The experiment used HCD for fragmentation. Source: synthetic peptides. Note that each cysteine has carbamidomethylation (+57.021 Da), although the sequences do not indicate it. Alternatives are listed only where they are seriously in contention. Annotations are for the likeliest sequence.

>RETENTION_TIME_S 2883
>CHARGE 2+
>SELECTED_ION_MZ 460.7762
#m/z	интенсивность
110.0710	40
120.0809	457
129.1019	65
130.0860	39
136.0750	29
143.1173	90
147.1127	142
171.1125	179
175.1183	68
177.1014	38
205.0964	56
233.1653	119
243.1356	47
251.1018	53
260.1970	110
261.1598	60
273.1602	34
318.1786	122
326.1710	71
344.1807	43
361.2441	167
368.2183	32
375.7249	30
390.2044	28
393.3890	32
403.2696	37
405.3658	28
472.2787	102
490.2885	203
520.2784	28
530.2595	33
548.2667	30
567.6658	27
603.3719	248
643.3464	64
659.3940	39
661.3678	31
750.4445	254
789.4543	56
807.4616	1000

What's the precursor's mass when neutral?
First m/z − 1.00728, then × 2: 919.538 Da.

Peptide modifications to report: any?
No modification to report.

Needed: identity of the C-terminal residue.
Lysine [K].

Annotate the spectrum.
147.1127 = y1, 260.1970 = y2, 361.2441 = y3, 490.2885 = y4, 603.3719 = y5, 750.4445 = y6, 375.7249 = y6 2+, 807.4616 = y7, 171.1125 = b2, 318.1786 = b3, 129.1019 = y1-H2O, 130.0860 = y1-NH3, 472.2787 = y4-H2O, 789.4543 = y7-H2O, 643.3464 = b6-H2O, 143.1173 = a2, 177.1014 = int. GF-CO, 205.0964 = int. GF, 233.1653 = int. FL-CO, 243.1356 = int. LE, 261.1598 = int. FL, 326.1710 = int. LET-H2O, 344.1807 = int. LET, 390.2044 = int. FLE, 120.0809 = imm F

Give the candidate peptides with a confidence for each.
IGFLETLK, 0.99